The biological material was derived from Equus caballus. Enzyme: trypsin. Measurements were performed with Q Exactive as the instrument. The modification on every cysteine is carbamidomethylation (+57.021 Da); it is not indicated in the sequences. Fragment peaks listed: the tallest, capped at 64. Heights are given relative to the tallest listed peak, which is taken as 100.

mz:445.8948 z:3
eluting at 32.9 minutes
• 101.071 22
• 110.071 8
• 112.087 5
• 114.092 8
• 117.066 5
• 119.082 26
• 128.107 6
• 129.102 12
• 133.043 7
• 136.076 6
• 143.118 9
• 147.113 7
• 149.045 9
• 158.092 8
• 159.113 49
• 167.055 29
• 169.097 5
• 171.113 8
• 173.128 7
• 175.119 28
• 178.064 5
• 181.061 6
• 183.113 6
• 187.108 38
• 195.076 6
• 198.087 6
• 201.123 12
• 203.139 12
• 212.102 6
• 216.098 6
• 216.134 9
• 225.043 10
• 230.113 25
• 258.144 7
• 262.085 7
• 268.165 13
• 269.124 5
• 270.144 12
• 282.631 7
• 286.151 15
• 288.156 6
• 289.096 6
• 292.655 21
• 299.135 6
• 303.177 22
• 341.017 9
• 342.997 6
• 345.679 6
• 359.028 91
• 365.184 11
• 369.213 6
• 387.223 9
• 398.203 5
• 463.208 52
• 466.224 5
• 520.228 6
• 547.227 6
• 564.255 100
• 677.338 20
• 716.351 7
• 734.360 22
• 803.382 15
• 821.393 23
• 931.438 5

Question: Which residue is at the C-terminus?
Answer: Arginine, symbol R.

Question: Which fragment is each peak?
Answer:
ion	m/z
y1+	175.119
y2+	303.177
y3+	463.208
y4+	564.255
y4++	282.631
y5+	677.338
y6+	734.360
y7+	821.393
b2+	187.108
b4+	387.223
y1-NH3+	158.092
y2-NH3+	286.151
y4-NH3+	547.227
y6-H2O+	716.351
y7-H2O+	803.382
y8-H2O+	931.438
y8-H2O++	466.224
b2-H2O+	169.097
b3-H2O+	268.165
b4-H2O+	369.213
a2+	159.113
int GL-CO	143.118
int GL	171.113
int VT-CO	173.128
int VT-H2O	183.113
int QS-H2O	198.087
int VT	201.123
int TQ-H2O	212.102
int QS	216.098
int TQ	230.113
int SGL	258.144
int TC	262.085
int SVT-H2O	270.144
int SVT	288.156
int CQ	289.096
Q immonium	101.071
R-NH3 immonium	112.087
C(cam) immonium	133.043

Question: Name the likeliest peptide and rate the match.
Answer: VSVTQSGLTCQR
ID confidence: confident, 99%
Next best: nothing close

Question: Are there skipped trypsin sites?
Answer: Missed sites: 0.

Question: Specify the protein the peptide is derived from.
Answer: Plasminogen (PLG, A0A9L0SQ87), residues 354 to 365.

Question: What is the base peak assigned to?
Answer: m/z 564.255 is y4+: the last 4 residues (TCQR), charge 1+.